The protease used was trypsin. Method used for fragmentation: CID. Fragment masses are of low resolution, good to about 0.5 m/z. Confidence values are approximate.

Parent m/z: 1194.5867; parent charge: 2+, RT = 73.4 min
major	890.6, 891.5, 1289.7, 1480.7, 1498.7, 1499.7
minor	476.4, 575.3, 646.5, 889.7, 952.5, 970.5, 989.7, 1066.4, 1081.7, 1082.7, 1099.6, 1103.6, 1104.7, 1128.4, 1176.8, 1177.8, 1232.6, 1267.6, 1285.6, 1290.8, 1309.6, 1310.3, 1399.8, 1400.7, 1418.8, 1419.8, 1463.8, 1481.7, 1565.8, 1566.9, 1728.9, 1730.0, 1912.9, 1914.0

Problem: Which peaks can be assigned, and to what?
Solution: 476.4 [y4+]; 575.3 [y5+]; 646.5 [y6+]; 890.6 [y8+]; 891.5 [y8+ isotope]; 952.5 [b9-H2O+]; 970.5 [b9+]; 989.7 [y9+]; 1081.7 [b10-H2O+]; 1099.6 [b10+]; 1103.6 [y10+]; 1104.7 [y10+ isotope]; 1232.6 [y11+]; 1267.6 [b12-H2O+]; 1285.6 [b12+]; 1289.7 [y12+]; 1290.8 [y12+ isotope]; 1399.8 [b13+]; 1400.7 [y13-H2O+]; 1418.8 [y13+]; 1419.8 [y13+ isotope]; 1480.7 [b14-H2O+]; 1498.7 [b14+]; 1499.7 [b14+ isotope]; 1565.8 [y14+]; 1566.9 [y14+ isotope]; 1728.9 [y15+]; 1730.0 [y15+ isotope]; 1912.9 [b18+]

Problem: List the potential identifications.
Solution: GTVISSDYFEGENVPFAVEVTK, 0.99

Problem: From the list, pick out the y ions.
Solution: y4, y5, y6, y8, y9, y10, y11, y12, y13, y14 and y15.

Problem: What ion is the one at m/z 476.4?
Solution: For m/z 476.4, the assignment is y4+: the last 4 residues (EVTK), charge 1+.

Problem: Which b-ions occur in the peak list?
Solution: b9, b10, b12, b13, b14 and b18.